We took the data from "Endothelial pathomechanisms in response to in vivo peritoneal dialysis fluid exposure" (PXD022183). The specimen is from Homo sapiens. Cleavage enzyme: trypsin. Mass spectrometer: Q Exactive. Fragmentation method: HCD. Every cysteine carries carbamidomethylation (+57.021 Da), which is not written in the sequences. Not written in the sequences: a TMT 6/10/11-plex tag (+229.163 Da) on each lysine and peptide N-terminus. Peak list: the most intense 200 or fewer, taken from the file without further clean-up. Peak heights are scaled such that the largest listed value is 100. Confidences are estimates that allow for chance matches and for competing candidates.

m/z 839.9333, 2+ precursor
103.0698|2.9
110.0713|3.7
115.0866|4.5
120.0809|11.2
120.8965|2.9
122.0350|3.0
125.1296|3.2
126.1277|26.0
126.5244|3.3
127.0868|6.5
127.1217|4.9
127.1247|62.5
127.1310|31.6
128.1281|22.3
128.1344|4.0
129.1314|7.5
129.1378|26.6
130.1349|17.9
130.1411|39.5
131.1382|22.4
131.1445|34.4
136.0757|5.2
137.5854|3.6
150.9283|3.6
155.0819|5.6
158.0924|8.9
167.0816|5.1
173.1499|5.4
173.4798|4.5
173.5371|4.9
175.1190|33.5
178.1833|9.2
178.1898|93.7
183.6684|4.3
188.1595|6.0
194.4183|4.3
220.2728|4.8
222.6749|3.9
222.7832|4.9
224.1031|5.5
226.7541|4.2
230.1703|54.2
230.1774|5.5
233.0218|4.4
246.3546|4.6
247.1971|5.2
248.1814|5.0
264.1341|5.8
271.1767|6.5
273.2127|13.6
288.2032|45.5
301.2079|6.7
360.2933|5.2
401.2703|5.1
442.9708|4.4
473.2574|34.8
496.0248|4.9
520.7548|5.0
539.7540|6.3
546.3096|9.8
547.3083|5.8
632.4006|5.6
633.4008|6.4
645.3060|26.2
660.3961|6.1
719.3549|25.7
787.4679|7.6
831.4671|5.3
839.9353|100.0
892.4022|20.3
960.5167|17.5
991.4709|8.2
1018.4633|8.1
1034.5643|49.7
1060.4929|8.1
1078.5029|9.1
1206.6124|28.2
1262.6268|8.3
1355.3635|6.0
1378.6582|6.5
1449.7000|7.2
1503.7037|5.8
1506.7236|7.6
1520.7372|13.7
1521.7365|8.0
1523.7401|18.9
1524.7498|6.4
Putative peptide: AGDGDGW(kyn)VSLAELR
Posterior probability: 0.90
Elemental formula: C69[13C]4H116N19[15N]O25
Precursor mass error: -0.3 ppm
Explained intensity: 65%
Backbone bonds with an ion: 9 of 13
Species: Homo sapiens
Neutral mass: 1677.852 Da
Peak assignments: 839.9353 is p++ | 127.1247 is reporter ion | 230.1703 is whole tag | 1034.5643 is y(9)+ | 288.2032 is y(2)+ | 130.1411 is reporter ion | 473.2574 is b(3)+ | 131.1445 is reporter ion | 175.1190 is y(1)+ | 127.1310 is reporter ion | 1206.6124 is y(11)+ | 129.1378 is reporter ion | 645.3060 is b(5)+ | 126.1277 is reporter ion | 131.1382 is reporter ion | 128.1281 is reporter ion | 892.4022 is b(7)+ | 130.1349 is reporter ion | 960.5167 is y(8)-NH3+ | 273.2127 is a(1)+ | 1078.5029 is b(9)+ | 158.0924 is y(1)-NH3+ | 1262.6268 is b(11)+ | 991.4709 is b(8)+ | 1060.4929 is b(9)-H2O+ | 787.4679 is y(7)+ | 129.1314 is reporter ion | 301.2079 is b(1)+ | 271.1767 is y(2)-NH3+ | 1378.6582 is y(13)+ | 127.1217 is reporter ion | 128.1344 is reporter ion